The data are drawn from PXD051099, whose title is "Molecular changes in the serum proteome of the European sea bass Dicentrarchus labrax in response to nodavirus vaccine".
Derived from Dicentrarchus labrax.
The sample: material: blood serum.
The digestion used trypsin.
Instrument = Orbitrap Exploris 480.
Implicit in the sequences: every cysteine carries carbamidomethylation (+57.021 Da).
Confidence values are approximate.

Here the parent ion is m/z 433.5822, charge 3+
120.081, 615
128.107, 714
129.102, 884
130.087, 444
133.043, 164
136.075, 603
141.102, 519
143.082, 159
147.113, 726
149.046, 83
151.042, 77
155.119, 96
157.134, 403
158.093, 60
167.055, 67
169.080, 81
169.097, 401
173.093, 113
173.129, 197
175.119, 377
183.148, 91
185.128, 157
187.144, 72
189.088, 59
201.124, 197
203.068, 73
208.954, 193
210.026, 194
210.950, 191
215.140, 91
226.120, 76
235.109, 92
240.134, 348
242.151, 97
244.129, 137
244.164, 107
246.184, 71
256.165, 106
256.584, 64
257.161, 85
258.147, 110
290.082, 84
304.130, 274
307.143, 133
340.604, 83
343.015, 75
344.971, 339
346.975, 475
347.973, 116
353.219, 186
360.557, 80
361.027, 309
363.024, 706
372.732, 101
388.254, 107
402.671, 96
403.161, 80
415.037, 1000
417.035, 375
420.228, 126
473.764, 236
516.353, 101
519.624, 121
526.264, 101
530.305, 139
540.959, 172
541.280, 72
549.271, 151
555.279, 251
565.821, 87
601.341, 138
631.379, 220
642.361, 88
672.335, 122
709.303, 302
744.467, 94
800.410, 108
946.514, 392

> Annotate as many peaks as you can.
147.113	y1 +K
388.254	y3 +LQ
516.353	y4 +K
631.379	y5 +D
744.467	y6 +L
372.732	y6++
946.514	y8 +SD
473.764	y8++
530.305	y9++ +L
565.821	y10++ +A
601.341	y11++ +A
169.097	b2 +PA
240.134	b3 +A
353.219	b4 +L
555.279	b6 +SD
129.102	y1-H2O
130.087	y1-NH3
257.161	y2-H2O
258.147	y2-NH3
141.102	a2
256.165	internal AAL

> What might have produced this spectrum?
PAALSDLDKLQK
Certainty: almost certain, 99%
Alternative assignments: none found

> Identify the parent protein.
PLA2c domain-containing protein (LOC127356989, A0A8C4P078), residues 322 to 333.

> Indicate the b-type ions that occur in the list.
b2, b3, b4 and b6.

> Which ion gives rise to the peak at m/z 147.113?
m/z 147.113 is due to y1, that is, the last residue (K), charge 1+.

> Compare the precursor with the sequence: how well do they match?
That is an error of +0.5 ppm, since the calculated m/z is 433.5820.